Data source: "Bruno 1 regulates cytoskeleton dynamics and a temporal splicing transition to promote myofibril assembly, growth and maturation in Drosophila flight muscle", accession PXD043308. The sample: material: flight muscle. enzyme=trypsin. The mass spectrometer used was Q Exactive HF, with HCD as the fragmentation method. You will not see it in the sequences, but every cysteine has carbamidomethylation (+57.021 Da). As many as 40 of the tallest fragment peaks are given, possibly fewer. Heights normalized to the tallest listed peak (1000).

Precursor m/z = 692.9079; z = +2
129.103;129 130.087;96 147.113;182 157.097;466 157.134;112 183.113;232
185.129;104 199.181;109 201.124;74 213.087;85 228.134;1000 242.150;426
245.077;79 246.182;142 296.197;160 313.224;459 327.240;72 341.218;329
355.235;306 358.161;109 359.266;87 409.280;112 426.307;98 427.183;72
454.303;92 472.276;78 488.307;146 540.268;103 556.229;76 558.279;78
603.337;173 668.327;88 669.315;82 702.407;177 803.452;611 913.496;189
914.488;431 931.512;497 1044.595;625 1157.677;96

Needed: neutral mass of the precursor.
1383.801 Da = 2 × (m/z − 1.00728).

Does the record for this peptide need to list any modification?
No modification to report.

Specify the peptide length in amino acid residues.
13 amino acid residues.

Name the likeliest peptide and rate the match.
VGALLQTVDELVK
How sure: 0.99

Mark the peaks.
228.134  b3
1044.595  y9
803.452  y7
931.512  y8
157.097  b2
313.224  a4
914.488  y8-NH3
242.150  internal-LQ
341.218  b4
355.235  internal-LLQ
183.113  internal-TV-H2O
913.496  y8-H2O
147.113  y1
702.407  y6
603.337  y5
488.307  y4
246.182  y2
129.103  a2
157.134  internal-AL-CO
358.161  internal-DEL
185.129  internal-AL
426.307  a5
130.087  y1-NH3
1157.677  y10
454.303  b5
359.266  y3
245.077  internal-DE
201.124  internal-TV

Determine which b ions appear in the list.
b2, b3, b4 and b5.